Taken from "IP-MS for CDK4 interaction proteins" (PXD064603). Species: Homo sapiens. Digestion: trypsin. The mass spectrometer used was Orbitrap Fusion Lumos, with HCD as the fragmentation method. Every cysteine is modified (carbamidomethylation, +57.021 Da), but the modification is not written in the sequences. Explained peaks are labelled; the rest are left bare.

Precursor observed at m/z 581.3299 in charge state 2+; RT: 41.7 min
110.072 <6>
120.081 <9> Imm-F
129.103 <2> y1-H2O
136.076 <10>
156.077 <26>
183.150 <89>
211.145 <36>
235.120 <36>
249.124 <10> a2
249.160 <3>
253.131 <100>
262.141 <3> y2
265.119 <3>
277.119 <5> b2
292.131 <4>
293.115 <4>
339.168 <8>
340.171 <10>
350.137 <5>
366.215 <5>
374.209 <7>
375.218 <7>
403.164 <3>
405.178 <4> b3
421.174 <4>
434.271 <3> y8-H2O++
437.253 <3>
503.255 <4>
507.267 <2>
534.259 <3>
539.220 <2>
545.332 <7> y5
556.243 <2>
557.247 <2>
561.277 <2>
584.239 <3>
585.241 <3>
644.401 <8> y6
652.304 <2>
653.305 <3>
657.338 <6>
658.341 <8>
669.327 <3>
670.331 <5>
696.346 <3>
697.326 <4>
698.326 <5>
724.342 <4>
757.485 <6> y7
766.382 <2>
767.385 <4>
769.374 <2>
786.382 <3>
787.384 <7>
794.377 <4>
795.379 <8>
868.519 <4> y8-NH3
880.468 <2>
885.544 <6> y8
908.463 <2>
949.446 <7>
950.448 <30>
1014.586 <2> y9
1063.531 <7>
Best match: FEQIVGILDK
Estimated probability: 90%
Monoisotopic mass: 1160.6441 Da
Mass error: +1.0 ppm
Share of listed intensity explained: 12%
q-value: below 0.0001
Source protein: Ephrin type-A receptor 7 (EPHA7, Q15375)
Position in protein: 883-892
Protein's organism: Homo sapiens